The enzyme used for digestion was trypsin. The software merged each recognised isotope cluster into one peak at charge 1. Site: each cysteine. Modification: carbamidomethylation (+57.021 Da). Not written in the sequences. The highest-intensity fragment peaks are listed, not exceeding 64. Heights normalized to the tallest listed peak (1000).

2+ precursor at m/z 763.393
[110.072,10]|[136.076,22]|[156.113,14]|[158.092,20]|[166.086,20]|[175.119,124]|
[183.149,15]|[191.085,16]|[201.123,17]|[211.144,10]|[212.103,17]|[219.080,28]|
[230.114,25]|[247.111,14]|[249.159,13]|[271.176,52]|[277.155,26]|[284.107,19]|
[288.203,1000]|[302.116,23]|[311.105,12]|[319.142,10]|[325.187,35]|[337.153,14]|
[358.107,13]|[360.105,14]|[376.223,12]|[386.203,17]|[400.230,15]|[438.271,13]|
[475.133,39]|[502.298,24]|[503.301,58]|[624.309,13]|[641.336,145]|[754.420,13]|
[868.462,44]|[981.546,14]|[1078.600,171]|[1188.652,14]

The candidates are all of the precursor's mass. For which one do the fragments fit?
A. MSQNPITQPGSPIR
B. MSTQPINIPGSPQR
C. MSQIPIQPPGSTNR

B, MSTQPINIPGSPQR.

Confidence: firm
Fragment ions: 158.092 y1-NH3, 175.119 y1, 191.085 a2, 219.080 b2, 302.116 b3-H2O, 325.187 internal-PIN, 400.230 y3, 438.271 internal-PINI, 624.309 y6-NH3, 641.336 y6, 754.420 y7, 868.462 y8, 981.546 y9, 1078.600 y10, 1188.652 y11-H2O